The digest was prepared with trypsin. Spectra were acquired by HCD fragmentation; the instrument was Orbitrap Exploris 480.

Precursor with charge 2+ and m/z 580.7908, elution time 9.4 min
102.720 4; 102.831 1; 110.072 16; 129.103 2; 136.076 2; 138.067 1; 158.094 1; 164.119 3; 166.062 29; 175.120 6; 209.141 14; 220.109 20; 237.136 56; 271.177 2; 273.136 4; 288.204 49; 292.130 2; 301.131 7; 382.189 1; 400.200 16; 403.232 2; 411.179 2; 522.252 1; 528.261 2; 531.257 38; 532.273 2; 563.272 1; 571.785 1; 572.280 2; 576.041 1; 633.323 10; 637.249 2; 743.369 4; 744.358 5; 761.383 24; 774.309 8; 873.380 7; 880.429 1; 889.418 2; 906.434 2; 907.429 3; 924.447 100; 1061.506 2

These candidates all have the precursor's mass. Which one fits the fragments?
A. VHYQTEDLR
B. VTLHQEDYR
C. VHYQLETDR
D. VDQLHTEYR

A, VHYQTEDLR.

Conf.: confident, 99%
Assigned peaks: 175.120 (y1), 288.204 (y2), 403.232 (y3), 532.273 (y4), 633.323 (y5), 761.383 (y6), 924.447 (y7), 1061.506 (y8), 531.257 (y8^2), 237.136 (b2), 400.200 (b3), 528.261 (b4), 873.380 (b7), 158.094 (y1-NH3), 271.177 (y2-NH3), 743.369 (y6-H2O), 744.358 (y6-NH3), 906.434 (y7-H2O), 522.252 (y8-H2O^2), 382.189 (b3-H2O), 209.141 (a2), 571.785 (precursor-H2O^2), 572.280 (precursor-NH3^2), 273.136 (internal HY-CO), 292.130 (internal YQ), 301.131 (internal HY), 110.072 (imm. H), 136.076 (imm. Y)